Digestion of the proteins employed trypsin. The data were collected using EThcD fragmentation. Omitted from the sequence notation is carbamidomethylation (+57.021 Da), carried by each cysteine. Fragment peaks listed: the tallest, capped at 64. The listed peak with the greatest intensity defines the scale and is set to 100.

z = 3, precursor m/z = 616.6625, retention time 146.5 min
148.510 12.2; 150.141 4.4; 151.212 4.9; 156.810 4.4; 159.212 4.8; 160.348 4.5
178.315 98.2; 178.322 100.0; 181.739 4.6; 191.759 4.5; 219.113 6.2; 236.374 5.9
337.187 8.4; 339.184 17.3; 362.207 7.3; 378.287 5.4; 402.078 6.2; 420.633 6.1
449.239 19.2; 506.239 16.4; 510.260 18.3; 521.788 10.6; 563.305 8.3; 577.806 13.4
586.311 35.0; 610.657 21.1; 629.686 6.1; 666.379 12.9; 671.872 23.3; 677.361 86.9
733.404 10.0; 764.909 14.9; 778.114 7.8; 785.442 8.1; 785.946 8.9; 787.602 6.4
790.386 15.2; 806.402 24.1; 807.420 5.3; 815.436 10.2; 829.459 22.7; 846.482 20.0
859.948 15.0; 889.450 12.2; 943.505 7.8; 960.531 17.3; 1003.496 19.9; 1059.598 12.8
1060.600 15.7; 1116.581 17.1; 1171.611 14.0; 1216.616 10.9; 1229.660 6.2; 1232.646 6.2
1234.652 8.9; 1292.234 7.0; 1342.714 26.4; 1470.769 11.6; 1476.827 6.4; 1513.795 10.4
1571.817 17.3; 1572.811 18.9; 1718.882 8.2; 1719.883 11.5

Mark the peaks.
677.361 y6
339.184 y6²⁺
806.402 y7 +E
510.260 y9²⁺ +NV
671.872 y12²⁺ +PLL
764.909 y13²⁺ +W
815.436 y14²⁺ +T
790.386 z7
889.450 z8 +V
1003.496 z9 +N
1116.581 z10 +L
1229.660 z11 +L
807.420 z14²⁺ +TWP
219.113 b2 +AF
506.239 b4 +TW
829.459 b7 +PLL
943.505 b8 +N
1171.611 b10 +VE
337.187 c3 +AFT
733.404 c6 +WPL
846.482 c7 +L
960.531 c8 +N
1059.598 c9 +V
1470.769 c13
1571.817 c14 +T
1718.882 c15 +F
1513.795 z13+H
610.657 precursor-H2O³⁺
666.379 int. PLLNVE
1060.600 c9 isotope
1572.811 c14 isotope
1719.883 c15 isotope

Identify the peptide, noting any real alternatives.
AFTWPLLNVEPGQTFK (prob. 0.99)

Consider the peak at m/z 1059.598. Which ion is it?
The identity of the m/z 1059.598 peak is c9: the first 9 residues (AFTWPLLNV), charge 1+.

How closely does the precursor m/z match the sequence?
The error is +2.1 ppm, given a calculated m/z of 616.6612.

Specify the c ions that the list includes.
c3, c6, c7, c8, c9, c13, c14 and c15.